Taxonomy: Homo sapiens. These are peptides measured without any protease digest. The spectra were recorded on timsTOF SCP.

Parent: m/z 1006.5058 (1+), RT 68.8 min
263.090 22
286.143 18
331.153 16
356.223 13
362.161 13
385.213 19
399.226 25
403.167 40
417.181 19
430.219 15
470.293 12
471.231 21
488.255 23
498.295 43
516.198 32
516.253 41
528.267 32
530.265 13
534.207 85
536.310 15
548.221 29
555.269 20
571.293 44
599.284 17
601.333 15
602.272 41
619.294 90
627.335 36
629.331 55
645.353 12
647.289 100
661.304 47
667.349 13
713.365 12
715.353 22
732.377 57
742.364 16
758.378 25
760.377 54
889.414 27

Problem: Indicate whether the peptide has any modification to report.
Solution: No modification to report.

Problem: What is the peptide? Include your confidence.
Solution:
* MMVGDLLEV: very high, 99%

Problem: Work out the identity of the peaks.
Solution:
- 645.353: y6+
- 263.090: b2+
- 362.161: b3+
- 534.207: b5+
- 647.289: b6+
- 760.377: b7+
- 889.414: b8+
- 627.335: y6-H2O+
- 516.198: b5-H2O+
- 742.364: b7-H2O+
- 619.294: a6+
- 732.377: a7+
- 286.143: internal-GDL
- 356.223: internal-LLE
- 385.213: internal-VGDL
- 399.226: internal-GDLL
- 403.167: internal-MVGD